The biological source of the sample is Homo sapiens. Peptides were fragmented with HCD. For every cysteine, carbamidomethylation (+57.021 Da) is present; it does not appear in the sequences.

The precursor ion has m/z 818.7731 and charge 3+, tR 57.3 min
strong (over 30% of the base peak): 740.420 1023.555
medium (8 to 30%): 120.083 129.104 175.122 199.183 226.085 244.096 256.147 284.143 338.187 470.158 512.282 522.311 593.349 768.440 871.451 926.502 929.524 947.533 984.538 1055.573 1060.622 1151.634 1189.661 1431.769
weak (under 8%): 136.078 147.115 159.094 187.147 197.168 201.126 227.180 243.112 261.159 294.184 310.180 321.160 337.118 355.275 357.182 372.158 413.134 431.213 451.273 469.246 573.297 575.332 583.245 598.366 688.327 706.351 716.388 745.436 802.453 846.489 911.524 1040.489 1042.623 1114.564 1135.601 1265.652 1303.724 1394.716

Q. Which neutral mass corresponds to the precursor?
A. 2453.297 Da, the result of (m/z minus 1.00728) times 3.

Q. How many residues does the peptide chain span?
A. Peptide length = 21 residues.

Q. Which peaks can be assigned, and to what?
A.
120.083 → immonium F
136.078 → immonium Y
159.094 → immonium W
175.122 → y1
199.183 → int. II-28
226.085 → int. EN-18
227.180 → int. II
243.112 → int. NQ
244.096 → int. EN
256.147 → int. PW-28
284.143 → int. PW
321.160 → y2-17
338.187 → y2
355.275 → b3
357.182 → int. IEN
372.158 → int. ENQ
431.213 → int. PWF
451.273 → y3
512.282 → y8^2+
522.311 → y4
593.349 → y5
598.366 → b6
716.388 → b13^2+
740.420 → y6
745.436 → b7
846.489 → b8
926.502 → y7
929.524 → b9-18
947.533 → b9
1023.555 → y8
1060.622 → b10
1189.661 → b11
1265.652 → y10
1394.716 → y11
1431.769 → b13

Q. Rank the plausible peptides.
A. KIIGGEFTTIENQPWFAAIYR
Estimated probability: 99%

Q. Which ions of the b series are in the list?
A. b3, b6, b7, b8, b9, b10, b11 and b13.

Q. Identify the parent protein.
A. Urokinase-type plasminogen activator (PLAU, P00749), residues 178 to 198.